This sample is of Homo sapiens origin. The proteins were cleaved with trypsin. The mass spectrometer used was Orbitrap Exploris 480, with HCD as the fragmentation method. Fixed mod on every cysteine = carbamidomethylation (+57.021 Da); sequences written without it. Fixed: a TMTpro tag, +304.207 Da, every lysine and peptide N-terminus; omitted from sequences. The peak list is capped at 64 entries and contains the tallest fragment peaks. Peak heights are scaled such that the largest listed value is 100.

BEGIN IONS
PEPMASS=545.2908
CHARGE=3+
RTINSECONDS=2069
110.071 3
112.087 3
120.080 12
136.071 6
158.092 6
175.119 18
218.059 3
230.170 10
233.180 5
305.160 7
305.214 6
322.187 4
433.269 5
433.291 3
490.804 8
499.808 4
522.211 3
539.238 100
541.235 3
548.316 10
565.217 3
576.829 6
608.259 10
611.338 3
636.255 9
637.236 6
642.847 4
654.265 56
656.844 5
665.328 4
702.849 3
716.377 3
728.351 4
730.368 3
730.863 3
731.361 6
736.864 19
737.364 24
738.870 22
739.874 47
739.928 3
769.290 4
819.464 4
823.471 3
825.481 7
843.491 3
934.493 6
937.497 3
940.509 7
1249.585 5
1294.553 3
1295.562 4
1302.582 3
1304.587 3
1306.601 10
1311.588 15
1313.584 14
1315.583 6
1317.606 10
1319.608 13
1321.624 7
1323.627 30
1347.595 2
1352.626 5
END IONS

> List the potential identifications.
  QKDN[Deamidated]GCFR, 0.99

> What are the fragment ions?
112.087 [R-NH3 immonium], 120.080 [F immonium], 158.092 [y1-NH3], 175.119 [y1], 218.059 [internal GC], 305.160 [y2-NH3], 305.214 [tag ion], 322.187 [y2], 433.269 [b1], 433.291 [b2++], 490.804 [b3++], 522.211 [y4-NH3], 539.238 [y4], 548.316 [b4++], 576.829 [b5++], 637.236 [y5-NH3], 654.265 [y5], 656.844 [b6++], 769.290 [y6]

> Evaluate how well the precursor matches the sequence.
That is an error of -2.0 ppm, since the calculated m/z is 545.2919.

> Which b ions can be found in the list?
b1, b2, b3, b4, b5 and b6.

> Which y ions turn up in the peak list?
y1, y2, y4, y5 and y6.